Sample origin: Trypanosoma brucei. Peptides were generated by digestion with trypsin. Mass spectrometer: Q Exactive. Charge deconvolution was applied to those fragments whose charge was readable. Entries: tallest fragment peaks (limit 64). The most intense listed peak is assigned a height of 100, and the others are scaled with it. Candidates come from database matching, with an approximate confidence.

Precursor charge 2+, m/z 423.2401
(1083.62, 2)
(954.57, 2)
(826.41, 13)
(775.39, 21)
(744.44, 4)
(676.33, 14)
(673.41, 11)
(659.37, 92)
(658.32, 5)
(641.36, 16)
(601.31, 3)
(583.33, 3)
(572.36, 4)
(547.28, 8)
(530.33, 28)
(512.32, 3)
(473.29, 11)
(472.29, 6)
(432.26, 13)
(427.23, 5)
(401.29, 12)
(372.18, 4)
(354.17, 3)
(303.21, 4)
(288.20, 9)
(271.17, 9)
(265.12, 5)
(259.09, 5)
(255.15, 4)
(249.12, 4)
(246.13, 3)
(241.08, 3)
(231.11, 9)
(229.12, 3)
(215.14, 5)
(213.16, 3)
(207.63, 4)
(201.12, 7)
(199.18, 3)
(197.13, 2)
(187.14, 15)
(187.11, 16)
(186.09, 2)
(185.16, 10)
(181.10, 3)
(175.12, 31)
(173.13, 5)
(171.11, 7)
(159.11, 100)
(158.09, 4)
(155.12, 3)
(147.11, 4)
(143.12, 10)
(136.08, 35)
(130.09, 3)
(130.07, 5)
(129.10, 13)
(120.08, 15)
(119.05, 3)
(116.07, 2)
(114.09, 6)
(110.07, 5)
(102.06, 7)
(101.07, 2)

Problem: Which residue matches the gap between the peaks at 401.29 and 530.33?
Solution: Subtraction gives 129.04, which matches the residue mass of glutamate (E) (129.04).

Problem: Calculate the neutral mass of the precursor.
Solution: In daltons, 844.466, from (m/z − 1.00728) × 2.

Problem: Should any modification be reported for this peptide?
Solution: Modifications to report: none.

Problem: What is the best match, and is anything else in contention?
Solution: SVEEIIR
Assignment confidence: 85%
Competing matches: SVEELLR 15%

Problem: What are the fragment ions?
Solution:
m/z 102.06: imm(E)
m/z 158.09: y1-NH3
m/z 159.11: a2
m/z 175.12: y1
m/z 187.11: b2
m/z 201.12: int. VE-CO
m/z 229.12: int. VE
m/z 241.08: int. EE-H2O
m/z 259.09: int. EE
m/z 271.17: y2-NH3
m/z 288.20: y2
m/z 354.17: int. EEI-H2O
m/z 372.18: int. EEI
m/z 401.29: y3
m/z 512.32: y4-H2O
m/z 530.33: y4
m/z 641.36: y5-H2O
m/z 659.37: y5

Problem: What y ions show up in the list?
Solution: y1, y2, y3, y4 and y5.

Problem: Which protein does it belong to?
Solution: Superoxide dismutase (Tb11.01.6660, Q381T3), residues 54 to 60.

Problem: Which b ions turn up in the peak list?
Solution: b2.